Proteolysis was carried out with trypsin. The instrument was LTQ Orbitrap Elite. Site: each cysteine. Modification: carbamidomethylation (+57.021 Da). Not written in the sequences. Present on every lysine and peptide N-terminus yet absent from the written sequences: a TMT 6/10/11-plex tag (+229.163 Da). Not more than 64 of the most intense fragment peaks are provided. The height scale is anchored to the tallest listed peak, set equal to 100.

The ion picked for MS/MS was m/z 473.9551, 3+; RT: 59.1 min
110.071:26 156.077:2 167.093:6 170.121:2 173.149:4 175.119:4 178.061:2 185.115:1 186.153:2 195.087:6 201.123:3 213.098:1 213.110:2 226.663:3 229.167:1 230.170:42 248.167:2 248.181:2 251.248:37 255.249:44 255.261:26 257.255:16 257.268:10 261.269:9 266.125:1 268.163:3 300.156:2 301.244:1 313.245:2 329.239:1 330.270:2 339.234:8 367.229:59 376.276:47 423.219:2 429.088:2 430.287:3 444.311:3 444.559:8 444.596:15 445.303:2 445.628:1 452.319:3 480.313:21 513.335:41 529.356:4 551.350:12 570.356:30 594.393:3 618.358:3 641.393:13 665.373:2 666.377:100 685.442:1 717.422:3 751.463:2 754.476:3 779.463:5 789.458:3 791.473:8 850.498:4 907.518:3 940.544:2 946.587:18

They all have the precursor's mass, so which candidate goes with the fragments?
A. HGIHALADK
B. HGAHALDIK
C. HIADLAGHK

Final answer: C, HIADLAGHK. In terms of matched b and y ions, the counts are 2 for A, 2 for B and 13 for C.

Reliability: very strong, 99%
Assignments: b4 at 666.377; b1 at 367.229; y1 at 376.276; tag ion at 230.170; y2 at 513.335; y3 at 570.356; immonium H at 110.071; b2 at 480.313; y4 at 641.393; b3 at 551.350; a1 at 339.234; int. GH-CO at 167.093; int. GH at 195.087; b5 at 779.463; b6 at 850.498; b7 at 907.518; y5 at 754.476; a2 at 452.319; y7 at 940.544; a5 at 751.463; int. IAD at 300.156; int. AGH at 266.125